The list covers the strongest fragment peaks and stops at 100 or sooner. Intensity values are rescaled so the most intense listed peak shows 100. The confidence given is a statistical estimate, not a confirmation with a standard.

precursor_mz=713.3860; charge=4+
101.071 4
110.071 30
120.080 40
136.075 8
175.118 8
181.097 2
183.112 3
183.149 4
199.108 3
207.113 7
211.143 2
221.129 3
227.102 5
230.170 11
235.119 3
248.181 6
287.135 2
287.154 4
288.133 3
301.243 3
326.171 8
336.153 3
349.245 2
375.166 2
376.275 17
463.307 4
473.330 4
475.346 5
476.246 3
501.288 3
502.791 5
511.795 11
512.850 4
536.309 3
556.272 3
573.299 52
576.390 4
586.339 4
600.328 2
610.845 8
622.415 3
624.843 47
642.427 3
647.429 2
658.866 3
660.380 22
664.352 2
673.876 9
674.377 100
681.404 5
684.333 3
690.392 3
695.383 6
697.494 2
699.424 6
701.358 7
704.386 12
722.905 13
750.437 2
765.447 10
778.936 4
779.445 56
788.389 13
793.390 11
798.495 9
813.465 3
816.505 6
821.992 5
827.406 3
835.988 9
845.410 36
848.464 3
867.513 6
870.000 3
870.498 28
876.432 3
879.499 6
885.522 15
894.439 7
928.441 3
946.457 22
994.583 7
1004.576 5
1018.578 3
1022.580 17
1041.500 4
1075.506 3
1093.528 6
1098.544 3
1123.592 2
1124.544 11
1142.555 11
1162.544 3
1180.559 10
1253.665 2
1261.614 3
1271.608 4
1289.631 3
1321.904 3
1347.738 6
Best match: [TMT6plex]-VGEALVSHPEVPLISFTGSQPTAER
Confidence in the match: 99%
Could also be: none close
PTMs: a TMT 6/10/11-plex tag on the N-terminus
Elemental formula: C124[13C]4H205N32[15N]O40
Calculated mass: 2849.5126 Da
Error: +0.8 ppm
Intensity explained: 71%
Cleavages seen: 18 of 24
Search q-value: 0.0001
Species: Felis catus
Neutral mass: 2849.515 Da
Order not fixed by the main ion series: V1-A4, P9-E10, T22-E24
Peak identities: 674.377 is b11++; 779.445 is b13++; 573.299 is y5; 624.843 is b10++; 120.080 is imm. F; 845.410 is y8; 110.071 is imm. H; 870.498 is b15-H2O++; 946.457 is y9; 1022.580 is b8; 885.522 is b7; 722.905 is b12++; 788.389 is y7; 230.170 is tag ion; 511.795 is b8++; 1180.559 is y11; 835.988 is b14++; 798.495 is b6; 175.118 is y1; 326.171 is int PEV; 994.583 is a8; 701.358 is y6; 699.424 is b5; 1093.528 is y10; 879.499 is b15++; 867.513 is b7-H2O; 1347.738 is b11; 1004.576 is b8-H2O; 227.102 is int PE; 502.791 is b8-H2O++; 586.339 is b4; 183.149 is int PL-CO; 287.154 is y5++; 101.071 is imm. Q; 684.333 is y6-NH3; 1162.544 is y11-H2O; 1075.506 is y10-H2O; 536.309 is int PEVPL; 928.441 is y9-H2O; 827.406 is y8-H2O; 556.272 is y5-NH3; 476.246 is y4; 301.243 is a1; 235.119 is int HP; 199.108 is int PT; 336.153 is int SFT; 287.135 is y2-NH3; 211.143 is int PL; 181.097 is int PT-H2O

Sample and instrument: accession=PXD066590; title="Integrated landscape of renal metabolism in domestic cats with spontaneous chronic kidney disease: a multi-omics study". Sample: Felis catus. Conditions of this sample: material: kidney medulla. Proteins were subjected to digestion with trypsin. Acquisition was done on Orbitrap Fusion Lumos.